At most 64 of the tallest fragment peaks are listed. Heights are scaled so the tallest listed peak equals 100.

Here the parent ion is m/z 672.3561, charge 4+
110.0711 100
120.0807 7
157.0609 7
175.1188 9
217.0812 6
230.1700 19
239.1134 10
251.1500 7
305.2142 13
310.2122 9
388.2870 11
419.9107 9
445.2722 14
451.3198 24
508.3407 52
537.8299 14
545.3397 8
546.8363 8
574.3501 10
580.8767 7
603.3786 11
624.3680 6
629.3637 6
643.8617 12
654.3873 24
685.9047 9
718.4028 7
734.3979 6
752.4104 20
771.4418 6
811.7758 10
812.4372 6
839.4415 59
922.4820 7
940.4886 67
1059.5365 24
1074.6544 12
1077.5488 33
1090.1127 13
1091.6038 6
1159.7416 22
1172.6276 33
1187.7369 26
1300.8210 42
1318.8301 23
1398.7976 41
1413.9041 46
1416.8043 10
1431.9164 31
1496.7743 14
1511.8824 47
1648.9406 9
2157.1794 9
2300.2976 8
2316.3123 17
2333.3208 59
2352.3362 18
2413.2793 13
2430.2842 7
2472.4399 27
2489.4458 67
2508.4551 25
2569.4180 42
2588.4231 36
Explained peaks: y1 at 451.3198, y2 at 508.3407, y4 at 752.4104, y5 at 839.4415, y6 at 940.4886, y7 at 1077.5488, y10 at 1416.8043, b7 at 1496.7743, y4-H2O at 734.3979, y6-H2O at 922.4820, y7-H2O at 1059.5365, b2-H3PO4 at 445.2722, b5-H3PO4 at 1172.6276, b7-H3PO4 at 1398.7976, b8-H3PO4 at 1511.8824, b9-H3PO4 at 1648.9406, internal SE at 217.0812, internal HT at 239.1134, internal IH at 251.1500, imm H at 110.0711, cleaved tag at 305.2142
Rank 1: [+304.2071]-GT[+79.9663]QK[+304.2071]S[+79.9663]IIIHTSEDGK[+304.2071] (prob. 98%)
PTMs: a TMTpro tag on the N-terminus, phosphorylation on T2, a TMTpro tag on K4, phosphorylation on S5 and a TMTpro tag on K15
Elemental formula: C92[13C]21H193N23[15N]6O40P2
Calculated mass: 2685.3961 Da
Error: -0.3 ppm
Matched intensity: 44%
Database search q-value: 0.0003
Protein match: Cannabinoid receptor 1 (Cnr1, P20272)
Species: Rattus norvegicus
Measured neutral mass: 2685.395 Da
Residues the ladder does not order: G1-S5, E12-D13

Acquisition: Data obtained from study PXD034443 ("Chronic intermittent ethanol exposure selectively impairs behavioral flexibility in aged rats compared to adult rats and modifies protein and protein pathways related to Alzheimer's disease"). In terms of species, the sample is from Rattus norvegicus. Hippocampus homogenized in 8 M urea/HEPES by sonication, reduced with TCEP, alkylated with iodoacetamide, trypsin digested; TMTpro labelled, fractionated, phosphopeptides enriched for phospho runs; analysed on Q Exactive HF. Recorded for this sample: material: hippocampus; time: young adult (8 weeks old at start); extract: phosphopeptide enrichment; tmt mix: ethanol gavage and water gavage rats; fraction: 3. Proteins were digested with trypsin. Run on Q Exactive HF.